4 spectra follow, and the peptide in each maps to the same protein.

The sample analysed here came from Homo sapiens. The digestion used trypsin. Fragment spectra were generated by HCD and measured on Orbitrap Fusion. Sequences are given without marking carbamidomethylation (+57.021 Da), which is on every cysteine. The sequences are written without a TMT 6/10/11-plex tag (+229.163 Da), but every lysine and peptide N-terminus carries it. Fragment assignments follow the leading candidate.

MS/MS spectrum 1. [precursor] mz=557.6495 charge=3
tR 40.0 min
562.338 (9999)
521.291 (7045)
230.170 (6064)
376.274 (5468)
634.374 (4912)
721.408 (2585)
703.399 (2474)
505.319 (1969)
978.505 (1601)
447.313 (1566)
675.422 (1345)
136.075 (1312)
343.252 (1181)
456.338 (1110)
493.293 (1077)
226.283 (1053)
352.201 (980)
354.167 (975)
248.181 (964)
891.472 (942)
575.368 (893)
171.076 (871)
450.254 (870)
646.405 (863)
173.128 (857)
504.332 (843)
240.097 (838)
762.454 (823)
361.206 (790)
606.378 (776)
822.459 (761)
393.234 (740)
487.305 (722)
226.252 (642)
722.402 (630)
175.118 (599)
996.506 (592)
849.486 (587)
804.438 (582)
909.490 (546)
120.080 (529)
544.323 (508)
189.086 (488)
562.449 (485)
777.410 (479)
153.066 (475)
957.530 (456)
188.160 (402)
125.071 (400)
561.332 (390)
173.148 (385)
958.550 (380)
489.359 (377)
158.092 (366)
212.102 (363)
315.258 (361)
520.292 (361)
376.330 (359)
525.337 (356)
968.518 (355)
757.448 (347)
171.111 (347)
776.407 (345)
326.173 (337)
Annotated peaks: y1 376.274 | y2 505.319 | y3 562.338 | y4 675.422 | y5 762.454 | y6 849.486 | b1 393.234 | b2 450.254 | b3 521.291 | b4 634.374 | b5 721.408 | b6 822.459 | b7 909.490 | b8 996.506 | y2-H2O 487.305 | y3-H2O 544.323 | b5-H2O 703.399 | b6-H2O 804.438 | b7-H2O 891.472 | b8-H2O 978.505 | a3 493.293 | a4 606.378 | a8 968.518 | int. ST-H2O 171.076 | int. LG 171.111 | int. ST 189.086 | imm Y 136.075 | intact tag 230.170
Hits:
  YGAISTSSLGEK - 99%

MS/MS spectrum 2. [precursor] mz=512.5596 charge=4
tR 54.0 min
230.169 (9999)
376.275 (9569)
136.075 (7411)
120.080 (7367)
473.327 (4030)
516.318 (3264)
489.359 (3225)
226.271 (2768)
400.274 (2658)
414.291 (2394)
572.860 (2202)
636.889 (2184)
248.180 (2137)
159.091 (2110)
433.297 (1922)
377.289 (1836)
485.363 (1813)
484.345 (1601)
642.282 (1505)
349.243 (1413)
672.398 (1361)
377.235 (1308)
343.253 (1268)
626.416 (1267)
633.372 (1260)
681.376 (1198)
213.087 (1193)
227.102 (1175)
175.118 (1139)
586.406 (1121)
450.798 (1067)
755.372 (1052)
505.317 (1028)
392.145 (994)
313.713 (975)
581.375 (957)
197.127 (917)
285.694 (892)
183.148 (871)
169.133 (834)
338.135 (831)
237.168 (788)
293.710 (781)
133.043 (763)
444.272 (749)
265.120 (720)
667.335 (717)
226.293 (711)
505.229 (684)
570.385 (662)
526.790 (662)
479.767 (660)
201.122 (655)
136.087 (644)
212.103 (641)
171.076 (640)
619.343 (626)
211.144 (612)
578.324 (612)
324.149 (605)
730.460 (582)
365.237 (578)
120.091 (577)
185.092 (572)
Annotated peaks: y1 376.275 | y2 433.297 | y4 633.372 | b4 2+ 450.798 | b5 2+ 516.318 | b6 2+ 572.860 | b7 2+ 636.889 | intact tag 230.169
Hits:
  KLEAMLQAAAEGK - 99%

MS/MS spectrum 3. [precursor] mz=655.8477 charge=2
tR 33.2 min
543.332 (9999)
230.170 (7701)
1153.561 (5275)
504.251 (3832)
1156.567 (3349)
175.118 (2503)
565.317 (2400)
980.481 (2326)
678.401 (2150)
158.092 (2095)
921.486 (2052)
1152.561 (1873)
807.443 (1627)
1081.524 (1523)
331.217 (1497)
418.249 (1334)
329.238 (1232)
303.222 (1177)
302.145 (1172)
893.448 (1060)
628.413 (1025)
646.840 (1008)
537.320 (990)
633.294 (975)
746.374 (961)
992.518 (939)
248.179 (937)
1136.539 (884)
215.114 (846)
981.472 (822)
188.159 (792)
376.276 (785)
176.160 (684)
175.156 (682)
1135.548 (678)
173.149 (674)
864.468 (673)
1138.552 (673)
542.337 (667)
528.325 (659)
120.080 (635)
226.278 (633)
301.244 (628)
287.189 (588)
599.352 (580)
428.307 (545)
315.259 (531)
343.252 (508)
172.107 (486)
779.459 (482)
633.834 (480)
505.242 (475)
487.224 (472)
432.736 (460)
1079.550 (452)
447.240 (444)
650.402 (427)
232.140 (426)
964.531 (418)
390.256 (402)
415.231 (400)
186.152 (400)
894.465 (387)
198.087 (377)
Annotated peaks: y1 175.118 | y2 232.140 | y6 504.251 | y7 633.294 | y8 746.374 | y9 893.448 | y10 980.481 | b1 331.217 | b2 418.249 | b3 565.317 | b4 678.401 | b5 807.443 | b6 864.468 | b7 921.486 | b8 992.518 | b9 1079.550 | y1-NH3 158.092 | y2-NH3 215.114 | y3-NH3 302.145 | y6-NH3 487.224 | a1 303.222 | a2 390.256 | a3 537.320 | a4 650.402 | a8 964.531 | precursor-H2O 2+ 646.840 | imm F 120.080 | intact tag 230.170
Hits:
  TSFLEGGASGR - 99%

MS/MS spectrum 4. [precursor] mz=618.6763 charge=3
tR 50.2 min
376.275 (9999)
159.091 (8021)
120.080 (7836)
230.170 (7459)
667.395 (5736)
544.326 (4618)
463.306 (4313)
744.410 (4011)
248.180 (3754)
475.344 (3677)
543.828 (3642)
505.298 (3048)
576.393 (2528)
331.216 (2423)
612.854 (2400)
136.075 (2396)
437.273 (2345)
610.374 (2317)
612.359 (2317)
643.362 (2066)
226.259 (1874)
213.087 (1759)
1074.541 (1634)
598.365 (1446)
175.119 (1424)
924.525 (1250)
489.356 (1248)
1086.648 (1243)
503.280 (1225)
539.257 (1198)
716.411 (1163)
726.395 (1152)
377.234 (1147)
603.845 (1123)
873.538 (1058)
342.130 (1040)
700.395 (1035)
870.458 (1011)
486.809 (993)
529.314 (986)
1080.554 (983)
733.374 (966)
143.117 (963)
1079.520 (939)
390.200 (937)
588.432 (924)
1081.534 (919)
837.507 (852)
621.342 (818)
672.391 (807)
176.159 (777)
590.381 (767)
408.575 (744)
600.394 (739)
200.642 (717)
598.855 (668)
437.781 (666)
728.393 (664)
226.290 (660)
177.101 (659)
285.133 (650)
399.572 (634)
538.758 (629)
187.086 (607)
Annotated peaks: y1 376.275 | y2 463.306 | y3 610.374 | y4 667.395 | y6 837.507 | y7 924.525 | b1 331.216 | b3 529.314 | b4 643.362 | b5 744.410 | b8 1074.541 | b5-H2O 726.395 | a5 716.411 | imm F 120.080 | imm W 159.091 | intact tag 230.170
Hits:
  TPTNTWSGLGFSK - 99%

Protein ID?
Protein bicaudal C homolog 1 (BICC1, Q9H694).

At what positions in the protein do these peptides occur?
KLEAMLQAAAEGK (57-69), YGAISTSSLGEK (581-592), TPTNTWSGLGFSK (753-765), TSFLEGGASGR (948-958).

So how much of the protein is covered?
Covered residues: 49/974 (5%).